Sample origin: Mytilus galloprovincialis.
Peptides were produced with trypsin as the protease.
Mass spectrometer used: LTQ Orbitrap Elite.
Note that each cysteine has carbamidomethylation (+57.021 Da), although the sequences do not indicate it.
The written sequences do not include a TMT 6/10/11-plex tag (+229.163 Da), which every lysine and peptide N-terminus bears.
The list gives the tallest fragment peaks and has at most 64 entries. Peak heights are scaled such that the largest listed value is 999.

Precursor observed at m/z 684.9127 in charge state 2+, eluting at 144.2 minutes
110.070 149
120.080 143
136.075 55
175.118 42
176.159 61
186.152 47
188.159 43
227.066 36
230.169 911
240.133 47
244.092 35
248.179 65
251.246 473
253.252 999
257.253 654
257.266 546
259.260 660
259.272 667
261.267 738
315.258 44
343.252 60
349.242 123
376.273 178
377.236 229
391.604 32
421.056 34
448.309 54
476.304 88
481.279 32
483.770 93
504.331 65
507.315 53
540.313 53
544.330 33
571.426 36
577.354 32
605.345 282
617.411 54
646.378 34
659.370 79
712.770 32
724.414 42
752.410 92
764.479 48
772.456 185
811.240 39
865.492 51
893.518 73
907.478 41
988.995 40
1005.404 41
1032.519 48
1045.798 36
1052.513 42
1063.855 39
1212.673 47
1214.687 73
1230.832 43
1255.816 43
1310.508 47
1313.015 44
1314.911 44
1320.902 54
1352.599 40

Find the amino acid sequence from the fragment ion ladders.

Converting the precursor at m/z 684.9127 (2+) to neutral mass gives 1367.811 Da.

y series (read from the C-terminus; start 19.018, water plus a proton):
y1 376.273: +357.255 = K(+229.16)
y2 504.331: +128.058 = Q
y3 617.411: +113.080 = L/I
y4 764.479: +147.068 = F
y5 893.518: +129.039 = E
Delta mass, final y ion to intact peptide (MH+): 475.30 = a gap (could be F + V, after taking off the terminal +229.16, in either order)

b ladder from the N-terminus, baseline proton = 1.007:
b1 377.236: +376.229 = F with the terminal +229.16
b2 476.304: +99.068 = V
b3 605.345: +129.041 = E
b4 752.410: +147.065 = F
b5 865.492: +113.082 = L/I
Step from the last b ion to MH+ less water: 485.32 = a gap (could be K(+229.16) + Q, in either order)

The peptide FVEFLQK is the match, with a theoretical mass of 1367.822 Da. The masses do not tell L from I, so that choice is not read from the ladders.

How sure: near certain, 99%
Explained peaks: 230.169 cleaved tag | 605.345 b(3) | 377.236 b(1) | 376.273 y(1) | 120.080 imm(F) | 349.242 a(1) | 752.410 b(4) | 476.304 b(2) | 893.518 y(5) | 504.331 y(2) | 617.411 y(3) | 448.309 a(2) | 865.492 b(5) | 764.479 y(4) | 724.414 a(4) | 577.354 a(3)